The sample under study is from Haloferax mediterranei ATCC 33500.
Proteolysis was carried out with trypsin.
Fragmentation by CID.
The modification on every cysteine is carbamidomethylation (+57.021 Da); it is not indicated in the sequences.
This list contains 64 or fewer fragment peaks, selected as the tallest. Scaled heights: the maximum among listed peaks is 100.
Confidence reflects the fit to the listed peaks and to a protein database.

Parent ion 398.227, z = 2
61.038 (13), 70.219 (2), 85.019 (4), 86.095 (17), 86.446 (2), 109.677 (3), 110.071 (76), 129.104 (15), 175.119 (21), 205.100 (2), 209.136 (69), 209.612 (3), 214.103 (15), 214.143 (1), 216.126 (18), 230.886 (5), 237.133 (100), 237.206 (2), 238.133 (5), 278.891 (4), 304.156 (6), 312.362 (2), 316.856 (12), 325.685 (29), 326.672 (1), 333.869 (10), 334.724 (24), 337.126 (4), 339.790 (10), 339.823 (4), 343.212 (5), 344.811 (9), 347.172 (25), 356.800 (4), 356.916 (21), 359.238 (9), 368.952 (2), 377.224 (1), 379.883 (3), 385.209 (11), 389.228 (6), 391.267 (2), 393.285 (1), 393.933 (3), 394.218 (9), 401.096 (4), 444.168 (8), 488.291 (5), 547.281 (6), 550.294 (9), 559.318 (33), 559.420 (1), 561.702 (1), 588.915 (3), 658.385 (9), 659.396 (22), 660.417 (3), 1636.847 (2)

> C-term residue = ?
Arginine (R)

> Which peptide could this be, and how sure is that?
HVAELAR
Match probability: 99%

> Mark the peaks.
175.119 -> y1, 359.238 -> y3, 559.318 -> y5, 658.385 -> y6, 237.133 -> b2, 550.294 -> b5, 209.136 -> a2, 385.209 -> int AELA, 86.095 -> immonium L/I, 110.071 -> immonium H

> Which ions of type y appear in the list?
y1, y3, y5 and y6.

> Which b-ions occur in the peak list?
b2 and b5.

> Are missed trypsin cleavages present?
The peptide contains none.

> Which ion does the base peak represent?
You are looking at b2 at m/z 237.133, which corresponds to the first 2 residues (HV), charge 1+.